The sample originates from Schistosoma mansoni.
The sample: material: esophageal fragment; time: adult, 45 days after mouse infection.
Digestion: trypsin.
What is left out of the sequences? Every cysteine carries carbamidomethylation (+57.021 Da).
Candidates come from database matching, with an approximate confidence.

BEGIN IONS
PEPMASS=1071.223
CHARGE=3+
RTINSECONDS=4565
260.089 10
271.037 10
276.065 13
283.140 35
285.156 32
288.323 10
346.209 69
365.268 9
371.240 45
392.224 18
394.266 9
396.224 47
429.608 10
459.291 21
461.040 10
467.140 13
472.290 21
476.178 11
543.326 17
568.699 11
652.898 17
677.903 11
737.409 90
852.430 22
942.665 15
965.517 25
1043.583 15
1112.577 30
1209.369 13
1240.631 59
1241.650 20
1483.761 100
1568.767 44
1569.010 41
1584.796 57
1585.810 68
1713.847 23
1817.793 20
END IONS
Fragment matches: 371.240 is y3+ +PVR, 472.290 is y4+ +T, 543.326 is y5+ +A, 737.409 is y7+ +GH, 852.430 is y8+ +D, 965.517 is y9+ +L, 1112.577 is y10+ +F, 1240.631 is y11+ +Q, 1483.761 is y14+ +GSV, 1584.796 is y15+ +T, 1713.847 is y16+ +E, 396.224 is b5-H2O+, 276.065 is int(CD), 285.156 is int(ING), 476.178 is int(SICD), 1585.810 is y15+ isotope
Best hit: LAAGTINGLVSICDLETGSVQFLDGHATPVR (90%)
Mods: only the fixed ones; Molecular formula: C139H227N39O46S; Calculated monoisotopic mass: 3210.6343 Da; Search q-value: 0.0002; Measured neutral mass: 3210.647 Da